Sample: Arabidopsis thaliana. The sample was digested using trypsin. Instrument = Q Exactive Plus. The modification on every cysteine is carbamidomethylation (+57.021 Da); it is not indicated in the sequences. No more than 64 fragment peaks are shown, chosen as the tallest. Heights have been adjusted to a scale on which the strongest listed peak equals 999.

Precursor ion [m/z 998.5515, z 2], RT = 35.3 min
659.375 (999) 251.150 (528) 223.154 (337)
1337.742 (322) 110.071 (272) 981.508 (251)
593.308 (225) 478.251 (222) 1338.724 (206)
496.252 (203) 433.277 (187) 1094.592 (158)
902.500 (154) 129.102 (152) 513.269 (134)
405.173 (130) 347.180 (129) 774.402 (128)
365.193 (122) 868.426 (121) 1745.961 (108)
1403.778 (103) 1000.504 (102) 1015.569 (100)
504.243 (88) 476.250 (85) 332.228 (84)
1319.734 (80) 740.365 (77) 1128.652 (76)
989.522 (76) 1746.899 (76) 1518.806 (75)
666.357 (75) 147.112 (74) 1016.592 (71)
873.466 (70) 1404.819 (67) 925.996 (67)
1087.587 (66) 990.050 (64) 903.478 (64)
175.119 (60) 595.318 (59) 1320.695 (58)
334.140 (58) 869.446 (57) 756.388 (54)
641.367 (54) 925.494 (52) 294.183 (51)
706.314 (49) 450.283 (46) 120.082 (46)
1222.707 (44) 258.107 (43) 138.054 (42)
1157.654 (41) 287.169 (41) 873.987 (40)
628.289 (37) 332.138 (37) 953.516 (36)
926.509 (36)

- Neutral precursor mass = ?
  1995.088 Da, i.e. (m/z − 1.00728) × 2.

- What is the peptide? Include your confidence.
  {"HLNLDFQLIKDPETGKK": 0.99}

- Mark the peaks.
  - immonium H, 110.071
- immonium F, 120.082
- y1-18, 129.102
- y1, 147.112
- a2, 223.154
- b2, 251.150
- int. TGK, 287.169
- y3, 332.228
- b3-18, 347.180
- b3, 365.193
- y4, 433.277
- int. LDFQ, 504.243
- int. PETGK, 513.269
- b5, 593.308
- y6-18, 641.367
- y6, 659.375
- b6, 740.365
- y7-18, 756.388
- y7, 774.402
- b7, 868.426
- y15^2+, 873.466
- y8, 902.500
- b16^2+, 925.494
- b16^2+ isotope, 925.996
- a8, 953.516
- b8, 981.508
- precursor-17^2+, 990.050
- y9, 1015.569
- b9, 1094.592
- y10, 1128.652
- b10, 1222.707
- b11-18, 1319.734
- b11-17, 1320.695
- b11, 1337.742
- y12, 1403.778
- y13, 1518.806
- y15, 1745.961